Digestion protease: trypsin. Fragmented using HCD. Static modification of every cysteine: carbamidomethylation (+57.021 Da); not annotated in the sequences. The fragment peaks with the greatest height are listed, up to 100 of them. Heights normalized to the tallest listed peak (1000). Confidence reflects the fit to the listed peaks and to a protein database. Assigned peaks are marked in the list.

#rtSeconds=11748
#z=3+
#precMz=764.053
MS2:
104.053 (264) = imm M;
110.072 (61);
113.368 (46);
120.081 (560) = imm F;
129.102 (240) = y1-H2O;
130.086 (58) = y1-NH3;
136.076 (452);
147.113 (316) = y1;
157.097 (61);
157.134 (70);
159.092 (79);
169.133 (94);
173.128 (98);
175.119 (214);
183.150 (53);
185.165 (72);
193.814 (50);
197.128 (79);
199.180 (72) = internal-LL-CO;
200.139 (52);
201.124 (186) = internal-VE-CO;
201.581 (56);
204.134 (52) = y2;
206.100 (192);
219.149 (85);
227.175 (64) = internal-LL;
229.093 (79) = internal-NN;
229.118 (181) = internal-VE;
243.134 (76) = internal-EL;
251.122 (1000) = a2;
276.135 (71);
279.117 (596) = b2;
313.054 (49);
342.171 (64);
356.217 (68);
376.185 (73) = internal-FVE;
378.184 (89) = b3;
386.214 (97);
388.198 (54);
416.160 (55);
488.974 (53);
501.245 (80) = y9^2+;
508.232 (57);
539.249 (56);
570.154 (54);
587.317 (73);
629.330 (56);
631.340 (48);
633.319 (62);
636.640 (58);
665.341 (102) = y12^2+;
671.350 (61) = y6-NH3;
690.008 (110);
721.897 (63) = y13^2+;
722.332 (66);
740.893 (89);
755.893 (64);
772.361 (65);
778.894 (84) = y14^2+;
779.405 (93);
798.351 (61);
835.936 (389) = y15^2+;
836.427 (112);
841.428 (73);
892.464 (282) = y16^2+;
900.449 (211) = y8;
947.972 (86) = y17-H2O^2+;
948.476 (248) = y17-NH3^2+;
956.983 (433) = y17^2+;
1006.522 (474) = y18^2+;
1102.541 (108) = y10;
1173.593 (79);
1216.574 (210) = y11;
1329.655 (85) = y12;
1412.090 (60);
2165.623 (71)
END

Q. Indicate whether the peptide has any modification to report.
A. Nope.

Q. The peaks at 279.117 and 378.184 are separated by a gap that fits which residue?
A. That is a gap of 99.067, so it matches valine (V) (residue mass 99.068).

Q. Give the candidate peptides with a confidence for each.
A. {"MFVELNNLLNTTPDRAEQGK": "99%"}

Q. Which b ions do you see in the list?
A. b2 and b3.